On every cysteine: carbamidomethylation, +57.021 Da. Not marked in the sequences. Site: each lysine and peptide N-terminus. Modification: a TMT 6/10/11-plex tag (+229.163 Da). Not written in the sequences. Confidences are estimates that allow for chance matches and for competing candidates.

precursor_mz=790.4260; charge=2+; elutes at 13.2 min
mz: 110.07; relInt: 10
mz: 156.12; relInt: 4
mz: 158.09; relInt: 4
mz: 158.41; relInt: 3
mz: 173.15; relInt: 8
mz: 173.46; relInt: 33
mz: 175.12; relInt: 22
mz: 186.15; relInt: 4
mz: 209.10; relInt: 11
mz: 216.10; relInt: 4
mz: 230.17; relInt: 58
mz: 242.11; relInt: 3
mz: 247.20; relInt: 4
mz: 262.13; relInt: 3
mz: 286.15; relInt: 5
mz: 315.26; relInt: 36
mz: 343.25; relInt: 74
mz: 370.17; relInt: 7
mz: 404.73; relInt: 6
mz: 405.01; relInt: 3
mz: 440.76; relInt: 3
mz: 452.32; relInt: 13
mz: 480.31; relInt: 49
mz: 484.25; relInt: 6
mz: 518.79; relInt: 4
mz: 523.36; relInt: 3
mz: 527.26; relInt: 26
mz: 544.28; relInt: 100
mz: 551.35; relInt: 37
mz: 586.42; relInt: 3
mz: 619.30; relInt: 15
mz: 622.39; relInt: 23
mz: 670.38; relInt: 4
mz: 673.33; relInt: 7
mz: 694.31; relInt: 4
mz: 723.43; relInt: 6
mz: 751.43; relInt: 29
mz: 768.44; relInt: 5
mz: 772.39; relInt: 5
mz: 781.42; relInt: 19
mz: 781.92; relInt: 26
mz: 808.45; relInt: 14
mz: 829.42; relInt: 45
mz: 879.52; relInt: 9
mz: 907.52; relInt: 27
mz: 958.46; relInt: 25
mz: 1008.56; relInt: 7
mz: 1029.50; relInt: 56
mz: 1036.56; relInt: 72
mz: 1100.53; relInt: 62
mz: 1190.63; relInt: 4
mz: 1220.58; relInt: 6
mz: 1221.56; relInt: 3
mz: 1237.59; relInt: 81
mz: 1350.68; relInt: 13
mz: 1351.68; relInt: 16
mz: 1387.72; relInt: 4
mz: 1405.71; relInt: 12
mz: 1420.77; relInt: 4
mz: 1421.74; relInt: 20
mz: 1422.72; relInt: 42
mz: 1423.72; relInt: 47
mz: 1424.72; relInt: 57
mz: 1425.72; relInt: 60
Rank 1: LHAAEGVEPGSQR
Conf.: high, 99%
Elemental formula: C64[13C]4H111N20[15N]O22 | Calculated mass: 1578.8317 Da | Intensity explained: 73% | Cleavages seen: 10 of 12 | Taxon: Homo sapiens | Residues the ladder does not order: P9-G10, S11-Q12
Peak labels: immonium H (110.07), y1-NH3 (158.09), y1 (175.12), int(HA) (209.10), int(SQ) (216.10), tag ion (230.17), int(PGS) (242.11), y2-NH3 (286.15), a1 (315.26), b1 (343.25), int(PGSQ) (370.17), b6^2 (404.73), a2 (452.32), b2 (480.31), b8^2 (518.79), a3 (523.36), y5-NH3 (527.26), y5 (544.28), b3 (551.35), y12^2 (619.30), b4 (622.39), y6 (673.33), a5 (723.43), b5 (751.43), y7 (772.39), parent-H2O^2 (781.42), parent-H2O^2 isotope (781.92), b6 (808.45), y8 (829.42), a7 (879.52), b7 (907.52), y9 (958.46), a8 (1008.56), y10 (1029.50), b8 (1036.56), y11 (1100.53), b10 (1190.63), y12 (1237.59), b12-H2O (1387.72)

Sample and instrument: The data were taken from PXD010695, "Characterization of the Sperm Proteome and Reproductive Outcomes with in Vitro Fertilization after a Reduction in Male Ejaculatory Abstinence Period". The biological material was derived from Homo sapiens. Recorded for this sample: material: sperm from semen; clinical group: normal. Protease: trypsin. The spectra come from Orbitrap Fusion, and fragmentation was by HCD.